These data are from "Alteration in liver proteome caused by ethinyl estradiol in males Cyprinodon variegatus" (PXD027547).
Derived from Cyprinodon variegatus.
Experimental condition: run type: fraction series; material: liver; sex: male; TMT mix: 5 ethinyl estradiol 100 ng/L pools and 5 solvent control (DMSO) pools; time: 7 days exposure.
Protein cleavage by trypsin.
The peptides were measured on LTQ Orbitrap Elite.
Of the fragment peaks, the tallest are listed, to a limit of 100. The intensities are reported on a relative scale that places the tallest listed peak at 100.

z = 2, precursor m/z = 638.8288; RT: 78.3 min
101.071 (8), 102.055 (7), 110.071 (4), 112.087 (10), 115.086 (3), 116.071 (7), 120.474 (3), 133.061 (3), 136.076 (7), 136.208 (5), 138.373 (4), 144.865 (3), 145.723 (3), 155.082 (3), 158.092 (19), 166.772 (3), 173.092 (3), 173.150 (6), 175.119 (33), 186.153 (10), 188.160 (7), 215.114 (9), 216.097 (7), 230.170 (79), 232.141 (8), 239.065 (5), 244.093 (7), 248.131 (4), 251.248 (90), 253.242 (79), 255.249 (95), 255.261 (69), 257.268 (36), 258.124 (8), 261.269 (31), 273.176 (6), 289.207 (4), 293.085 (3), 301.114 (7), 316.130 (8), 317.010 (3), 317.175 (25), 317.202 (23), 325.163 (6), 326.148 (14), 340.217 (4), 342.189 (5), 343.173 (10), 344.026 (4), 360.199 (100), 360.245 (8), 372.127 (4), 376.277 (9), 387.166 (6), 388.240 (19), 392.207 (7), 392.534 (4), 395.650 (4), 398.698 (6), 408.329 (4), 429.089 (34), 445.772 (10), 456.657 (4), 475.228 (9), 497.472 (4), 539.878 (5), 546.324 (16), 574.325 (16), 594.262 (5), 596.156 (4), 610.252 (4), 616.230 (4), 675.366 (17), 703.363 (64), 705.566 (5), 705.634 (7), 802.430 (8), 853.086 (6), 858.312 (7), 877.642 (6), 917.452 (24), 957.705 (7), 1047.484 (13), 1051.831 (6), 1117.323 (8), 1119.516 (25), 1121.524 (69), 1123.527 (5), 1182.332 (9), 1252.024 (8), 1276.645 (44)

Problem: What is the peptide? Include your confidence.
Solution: [TMT6plex]-SAWEVDQGR (0.99)

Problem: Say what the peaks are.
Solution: 175.119 -> y1 | 232.141 -> y2 | 360.199 -> y3 | 475.228 -> y4 | 317.202 -> b1 | 388.240 -> b2 | 574.325 -> b3 | 703.363 -> b4 | 802.430 -> b5 | 917.452 -> b6 | 158.092 -> y1-NH3 | 215.114 -> y2-NH3 | 342.189 -> y3-H2O | 343.173 -> y3-NH3 | 289.207 -> a1 | 360.245 -> a2 | 546.324 -> a3 | 675.366 -> a4 | 1276.645 -> p | 301.114 -> int(DQG) | 387.166 -> int(AWE) | 101.071 -> imm(Q) | 102.055 -> imm(E) | 112.087 -> imm(R-NH3) | 230.170 -> intact tag

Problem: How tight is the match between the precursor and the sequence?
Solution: Referenced to the computed m/z of 638.8278, the error is +1.6 ppm.